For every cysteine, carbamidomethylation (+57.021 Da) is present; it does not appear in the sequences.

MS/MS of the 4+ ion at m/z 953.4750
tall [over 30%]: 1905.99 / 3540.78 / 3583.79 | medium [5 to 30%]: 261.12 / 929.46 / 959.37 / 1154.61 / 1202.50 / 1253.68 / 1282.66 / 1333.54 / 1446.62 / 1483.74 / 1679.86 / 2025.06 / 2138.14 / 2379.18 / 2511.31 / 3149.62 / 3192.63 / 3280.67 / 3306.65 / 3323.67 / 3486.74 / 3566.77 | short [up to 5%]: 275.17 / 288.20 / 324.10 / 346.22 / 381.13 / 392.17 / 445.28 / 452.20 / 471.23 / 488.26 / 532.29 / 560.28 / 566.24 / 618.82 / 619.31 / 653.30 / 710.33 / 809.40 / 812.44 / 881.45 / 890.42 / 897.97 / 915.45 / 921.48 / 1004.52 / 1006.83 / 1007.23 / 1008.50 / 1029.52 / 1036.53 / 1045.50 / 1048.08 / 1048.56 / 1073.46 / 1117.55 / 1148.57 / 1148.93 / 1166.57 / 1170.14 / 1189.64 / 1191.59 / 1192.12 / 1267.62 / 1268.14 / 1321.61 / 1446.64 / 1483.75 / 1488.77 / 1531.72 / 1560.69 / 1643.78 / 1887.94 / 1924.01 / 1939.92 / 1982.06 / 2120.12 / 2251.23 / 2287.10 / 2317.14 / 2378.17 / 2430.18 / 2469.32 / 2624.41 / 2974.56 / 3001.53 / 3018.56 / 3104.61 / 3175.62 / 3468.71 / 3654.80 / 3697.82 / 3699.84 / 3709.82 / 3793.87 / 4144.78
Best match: INPYMSSPCHIEMILTEK(carb)EQIVPKPEEEVAQK
How sure: 0.90
Runners-up: -
Formula: C166H268N42O54S3; Monoisotopic mass: 3809.8678 Da; Mass error: +0.8 ppm; Intensity explained: 57%; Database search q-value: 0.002; Protein: Large ribosomal subunit protein uL22 (RPL17, P18621); Organism: Homo sapiens; Observed mass: 3809.871 Da
What each peak is:
y2	275.17
y3	346.22
y4	445.28
y8	929.46
y10	1154.61
y11	1253.68
y14++	812.44
y15++	897.97
y16	1924.01
y17	2025.06
y18	2138.14
y19	2251.23
y21	2511.31
y22	2624.41
y25	3018.56
y25+++	1006.83
y27	3192.63
y28	3323.67
y29	3486.74
y30	3583.79
y31	3697.82
b4	488.26
b8	890.42
b13	1560.69
y11-NH3++	618.82
y16-H2O	1905.99
y17-NH3++	1004.52
y18-H2O	2120.12
y25-NH3	3001.53
y27-NH3	3175.62
y28-NH3	3306.65
y29-H2O	3468.71
y30-NH3	3566.77
b4-NH3	471.23
int PY	261.12
int PYM	392.17

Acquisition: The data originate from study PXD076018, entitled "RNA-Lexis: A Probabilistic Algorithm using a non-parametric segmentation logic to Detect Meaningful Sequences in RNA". Sample organism: Homo sapiens. The protease here was trypsin. Source instrument: Orbitrap Exploris 480. These are deconvoluted peaks, so an ion of higher charge, the precursor included, can appear at its 1+ m/z.